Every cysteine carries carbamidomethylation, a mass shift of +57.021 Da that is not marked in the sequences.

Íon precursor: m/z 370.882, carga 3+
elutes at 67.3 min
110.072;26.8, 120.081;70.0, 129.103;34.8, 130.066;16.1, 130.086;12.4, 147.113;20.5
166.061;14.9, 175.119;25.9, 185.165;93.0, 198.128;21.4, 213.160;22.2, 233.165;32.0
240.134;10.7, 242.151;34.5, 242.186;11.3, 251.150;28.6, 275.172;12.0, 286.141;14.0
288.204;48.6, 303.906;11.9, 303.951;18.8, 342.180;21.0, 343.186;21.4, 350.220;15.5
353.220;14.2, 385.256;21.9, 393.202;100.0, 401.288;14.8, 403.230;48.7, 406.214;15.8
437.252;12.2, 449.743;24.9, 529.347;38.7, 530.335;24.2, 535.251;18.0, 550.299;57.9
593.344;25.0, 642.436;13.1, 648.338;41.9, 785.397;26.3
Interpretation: IVIHLEMGAK
Estimated probability: 0.99
Other candidates: none in contention
Share of listed intensity explained: 42%; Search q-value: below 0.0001; From protein: Carboxypeptidase Q (Cpq, Q9WVJ3); Location: 250-259; Neutral mass: 1109.624 Da; Order not fixed by the main ion series: I1-V2, G8-A9
Ions assigned:
110.072	Imm-H
129.103	y1-H2O
130.086	y1-NH3
147.113	y1
185.165	a2
213.160	b2
275.172	y3
350.220	int. VIH
353.220	b6^2
393.202	y7^2
406.214	y4
449.743	y8^2
535.251	y5
648.338	y6
785.397	y7

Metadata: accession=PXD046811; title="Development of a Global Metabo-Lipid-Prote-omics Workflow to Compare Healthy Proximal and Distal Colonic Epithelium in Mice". The material is from Mus musculus. Experimental condition: genotype: wild type; health: healthy. Digestion was done with trypsin. Acquisition: HCD on Q Exactive HF-X.